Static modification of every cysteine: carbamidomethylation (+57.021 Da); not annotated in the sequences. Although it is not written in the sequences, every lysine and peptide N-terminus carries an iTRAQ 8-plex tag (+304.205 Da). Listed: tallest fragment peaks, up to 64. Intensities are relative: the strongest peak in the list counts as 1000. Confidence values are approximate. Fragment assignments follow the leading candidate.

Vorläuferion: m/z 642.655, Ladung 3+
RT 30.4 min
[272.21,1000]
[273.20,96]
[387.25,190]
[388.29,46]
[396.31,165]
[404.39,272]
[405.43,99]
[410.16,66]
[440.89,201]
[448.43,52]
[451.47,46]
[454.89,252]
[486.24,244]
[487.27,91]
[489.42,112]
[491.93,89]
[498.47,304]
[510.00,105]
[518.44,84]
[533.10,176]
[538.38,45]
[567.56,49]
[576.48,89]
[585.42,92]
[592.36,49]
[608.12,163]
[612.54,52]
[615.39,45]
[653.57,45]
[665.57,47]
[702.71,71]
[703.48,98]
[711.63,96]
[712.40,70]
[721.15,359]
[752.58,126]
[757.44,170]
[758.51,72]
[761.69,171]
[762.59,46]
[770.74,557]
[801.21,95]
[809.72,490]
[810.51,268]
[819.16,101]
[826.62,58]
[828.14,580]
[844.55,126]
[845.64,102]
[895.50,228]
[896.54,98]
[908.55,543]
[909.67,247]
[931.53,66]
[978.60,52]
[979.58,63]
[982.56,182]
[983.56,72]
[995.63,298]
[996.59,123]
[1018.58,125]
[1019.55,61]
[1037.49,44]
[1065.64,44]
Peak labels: y2 +PR (272.21) | y3 +D (387.25) | y4 +V (486.24) | y5 +V (585.42) | y7 +N(+0.98)G (757.44) | y8 +S (844.55) | y9 +S (931.53) | y10 +S (1018.58) | y10^2+ (510.00) | b1 +V (404.39) | b2 +N (518.44) | b3 +M(+15.99) (665.57) | b4 +S (752.58) | b6 +GV (908.55) | b7 +S (995.63) | b7^2+ (498.47) | b12^2+ (721.15) | b13^2+ +V (770.74) | b14^2+ +D (828.14) | b7-NH3 (978.60) | b8-NH3 (1065.64) | b8-H2O^2+ (533.10) | b9-H2O^2+ (576.48) | b14-H2O^2+ (819.16) | b13-H2O^2+ or y15^2+ (761.69) | y3 isotope (388.29) | b1 isotope (405.43) | y4 isotope (487.27) | y7 isotope (758.51) | b6 isotope (909.67) | b7 isotope (996.59) | y10 isotope (1019.55)
Top candidate: VNM(+15.99)SGVSSSN(+0.98)GVVDPR (prob. 0.95)
PTMs: oxidation on M3 and deamidation on N10
Calculated mass: 1924.9467 Da
Matched intensity: 65%
Backbone bonds with an ion: 12 of 15
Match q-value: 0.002
Neutral mass: 1924.943 Da

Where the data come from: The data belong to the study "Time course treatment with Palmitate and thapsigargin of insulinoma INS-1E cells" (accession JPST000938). The sample is from Rattus rattus. Sample conditions: material: INS-1E insulinoma cells; strain: INS-1E. The enzyme used for digestion was trypsin. The instrument in this experiment was LTQ Orbitrap Velos; ions were fragmented by CID. MS2 resolution: low (0.5 m/z tolerance).